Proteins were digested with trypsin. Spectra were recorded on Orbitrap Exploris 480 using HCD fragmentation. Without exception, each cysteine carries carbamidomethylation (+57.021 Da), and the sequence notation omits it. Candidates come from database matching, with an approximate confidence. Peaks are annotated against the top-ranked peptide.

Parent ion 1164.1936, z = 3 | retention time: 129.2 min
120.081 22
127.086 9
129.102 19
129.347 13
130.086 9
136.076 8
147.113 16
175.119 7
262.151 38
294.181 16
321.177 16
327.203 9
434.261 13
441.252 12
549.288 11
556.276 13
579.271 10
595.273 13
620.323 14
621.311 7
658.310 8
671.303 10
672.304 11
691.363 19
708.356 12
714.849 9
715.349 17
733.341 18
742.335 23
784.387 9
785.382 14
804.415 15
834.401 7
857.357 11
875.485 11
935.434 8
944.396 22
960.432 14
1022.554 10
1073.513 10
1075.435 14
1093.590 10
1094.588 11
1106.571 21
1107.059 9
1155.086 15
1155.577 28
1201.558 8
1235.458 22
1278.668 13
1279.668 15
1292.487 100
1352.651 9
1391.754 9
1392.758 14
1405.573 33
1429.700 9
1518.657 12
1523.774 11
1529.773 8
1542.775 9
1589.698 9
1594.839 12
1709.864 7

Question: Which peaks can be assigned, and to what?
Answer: 127.086: a2, 136.076: immonium Y, 175.119: y1, 262.151: y2, 579.271: y5, 595.273: b6, 708.356: b7, 742.335: y6, 834.401: b15++, 857.357: y7, 944.396: y8, 1075.435: y9, 1235.458: y10, 1292.487: y11, 1352.651: b12, 1405.573: y12, 1518.657: y13, 1589.698: y14

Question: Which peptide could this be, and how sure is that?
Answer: GPPDEVICKENISEVYAALLGCMSDYTTDSR
How sure: 99%

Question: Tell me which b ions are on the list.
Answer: b6, b7, b12 and b15.

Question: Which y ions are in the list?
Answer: y1, y2, y5, y6, y7, y8, y9, y10, y11, y12, y13 and y14.

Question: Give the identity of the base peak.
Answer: m/z 1292.487 is due to y11, that is, the last 11 residues (GCMSDYTTDSR), charge 1+.